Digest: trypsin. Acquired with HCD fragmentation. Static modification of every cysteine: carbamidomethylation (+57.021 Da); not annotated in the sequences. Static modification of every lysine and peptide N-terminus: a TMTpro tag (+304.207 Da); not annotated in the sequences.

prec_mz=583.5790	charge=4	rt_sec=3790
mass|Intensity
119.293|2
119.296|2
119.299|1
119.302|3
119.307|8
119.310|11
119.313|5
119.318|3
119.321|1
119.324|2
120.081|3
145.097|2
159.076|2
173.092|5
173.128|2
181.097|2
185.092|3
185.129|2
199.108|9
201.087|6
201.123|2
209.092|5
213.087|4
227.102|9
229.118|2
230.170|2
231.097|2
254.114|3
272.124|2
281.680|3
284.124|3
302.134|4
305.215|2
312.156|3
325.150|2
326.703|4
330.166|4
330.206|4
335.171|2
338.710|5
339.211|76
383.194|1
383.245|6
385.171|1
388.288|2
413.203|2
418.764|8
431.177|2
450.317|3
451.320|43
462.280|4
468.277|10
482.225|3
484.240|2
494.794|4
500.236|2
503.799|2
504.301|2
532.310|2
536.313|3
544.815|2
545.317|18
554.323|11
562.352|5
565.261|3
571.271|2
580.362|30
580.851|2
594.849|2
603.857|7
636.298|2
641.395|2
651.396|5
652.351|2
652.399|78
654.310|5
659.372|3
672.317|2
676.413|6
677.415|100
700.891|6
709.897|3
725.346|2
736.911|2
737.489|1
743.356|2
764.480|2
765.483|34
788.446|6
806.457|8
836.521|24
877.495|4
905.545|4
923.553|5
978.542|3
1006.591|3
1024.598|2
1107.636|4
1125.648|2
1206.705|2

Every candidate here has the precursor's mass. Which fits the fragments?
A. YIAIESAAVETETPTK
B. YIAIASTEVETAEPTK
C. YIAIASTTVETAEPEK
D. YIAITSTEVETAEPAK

C
Matched b and y fragment ions: 4 for A, 7 for B, 14 for C and 4 for D.

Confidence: almost certain, 99%
Explained peaks:
| m/z | ion |
|---|---|
| 677.415 | y3 |
| 652.399 | b3 |
| 339.211 | y3++ |
| 451.320 | y1 |
| 765.483 | b4 |
| 580.362 | y2 |
| 836.521 | b5 |
| 468.277 | b1 |
| 199.108 | int. EP-CO |
| 227.102 | int. EP |
| 806.457 | y4 |
| 201.087 | int. AE |
| 788.446 | y4-H2O |
| 562.352 | y2-H2O |
| 923.553 | b6 |
| 173.092 | int. TA |
| 209.092 | int. EP-H2O |
| 877.495 | y5 |
| 302.134 | int. ETA |
| 330.166 | int. TVE |
| 1107.636 | b8-H2O |
| 330.206 | y3-H2O++ |
| 905.545 | b6-H2O |
| 213.087 | int. ET-H2O |
| 978.542 | y6 |
| 284.124 | int. ETA-H2O |
| 1006.591 | b7-H2O |
| 281.680 | y2-H2O++ |
| 312.156 | int. TVE-H2O |
| 173.128 | int. TV-CO |
| 201.123 | int. TV |
| 305.215 | intact tag |
| 1206.705 | b9-H2O |
| 229.118 | int. VE |
| 145.097 | int. TA-CO |
| 159.076 | int. AS |
| 1024.598 | b7 |
| 1125.648 | b8 |
| 185.129 | int. IA |
| 431.177 | int. ETAE |
| 231.097 | int. ET |
| 737.489 | a4 |